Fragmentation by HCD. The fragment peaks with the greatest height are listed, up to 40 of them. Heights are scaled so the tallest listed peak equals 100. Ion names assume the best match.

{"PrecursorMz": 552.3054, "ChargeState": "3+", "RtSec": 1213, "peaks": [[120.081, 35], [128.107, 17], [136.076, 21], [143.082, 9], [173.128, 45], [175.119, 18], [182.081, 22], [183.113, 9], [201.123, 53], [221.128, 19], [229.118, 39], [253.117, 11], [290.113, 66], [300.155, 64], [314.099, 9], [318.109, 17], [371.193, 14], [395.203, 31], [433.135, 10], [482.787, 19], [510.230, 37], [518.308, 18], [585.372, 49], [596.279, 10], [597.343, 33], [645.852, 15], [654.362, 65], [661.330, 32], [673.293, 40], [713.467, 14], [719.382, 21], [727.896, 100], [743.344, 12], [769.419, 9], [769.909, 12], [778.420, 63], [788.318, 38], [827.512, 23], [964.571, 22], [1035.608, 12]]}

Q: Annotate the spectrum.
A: 175.12 = y1 +R | 585.37 = y5 | 713.47 = y6 +K | 827.51 = y7 +N | 964.57 = y8 +H | 482.79 = y8^2 | 1035.61 = y9 +A | 518.31 = y9^2 | 597.34 = y11^2 +SA | 654.36 = y12^2 +N | 727.90 = y13^2 +F | 778.42 = y14^2 +T | 201.12 = b2 +VT | 645.85 = y12-NH3^2 | 719.38 = y13-NH3^2 | 769.42 = y14-H2O^2 | 769.91 = y14-NH3^2 | 183.11 = b2-H2O | 173.13 = a2 | 143.08 = internal AA | 120.08 = Imm-F

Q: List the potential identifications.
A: VTFNSAAHNKPSLIR
Conf.: 99%

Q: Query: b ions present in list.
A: b2.

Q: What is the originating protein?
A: Cullin-associated NEDD8-dissociated protein 1 (CAND1, Q86VP6), residues 1028 to 1042.